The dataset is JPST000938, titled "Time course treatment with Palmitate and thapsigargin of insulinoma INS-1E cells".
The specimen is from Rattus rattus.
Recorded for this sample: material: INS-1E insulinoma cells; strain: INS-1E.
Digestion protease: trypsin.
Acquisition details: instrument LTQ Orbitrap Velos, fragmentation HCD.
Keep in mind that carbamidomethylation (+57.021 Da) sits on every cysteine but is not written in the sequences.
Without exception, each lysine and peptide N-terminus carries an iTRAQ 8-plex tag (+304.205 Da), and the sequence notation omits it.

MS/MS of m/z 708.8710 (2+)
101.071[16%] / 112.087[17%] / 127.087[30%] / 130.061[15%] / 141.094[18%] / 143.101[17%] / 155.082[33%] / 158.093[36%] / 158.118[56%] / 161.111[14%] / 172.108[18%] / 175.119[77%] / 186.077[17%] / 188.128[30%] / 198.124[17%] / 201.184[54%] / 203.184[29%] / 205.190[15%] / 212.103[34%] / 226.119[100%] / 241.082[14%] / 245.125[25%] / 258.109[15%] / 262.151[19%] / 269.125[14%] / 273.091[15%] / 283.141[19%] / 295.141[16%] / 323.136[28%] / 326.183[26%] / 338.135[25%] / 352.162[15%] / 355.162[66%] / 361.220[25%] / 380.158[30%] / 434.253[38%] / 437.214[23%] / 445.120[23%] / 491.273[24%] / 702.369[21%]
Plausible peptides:
* EGPGGPQEVSR [very strong]
PTMs: only the fixed ones
Elemental formula: C52[13C]7H97N18[15N]O21
Mass error: -2.6 ppm
Backbone bonds with an ion: 6 of 10
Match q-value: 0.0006
From protein: non-specific serine/threonine protein kinase (Pak4, F7FL63)
Precursor neutral mass: 1415.727 Da
What each peak is: 101.071 (immonium Q) | 112.087 (immonium R-NH3) | 158.093 (y1-NH3) | 175.119 (y1) | 212.103 (int. GPG) | 245.125 (y2-NH3) | 262.151 (y2) | 269.125 (int. GPGG) | 283.141 (int. GPQ) | 355.162 (int. PQE) | 361.220 (y3) | 434.253 (b1) | 437.214 (int. PGGPQ) | 491.273 (b2) | 702.369 (b5)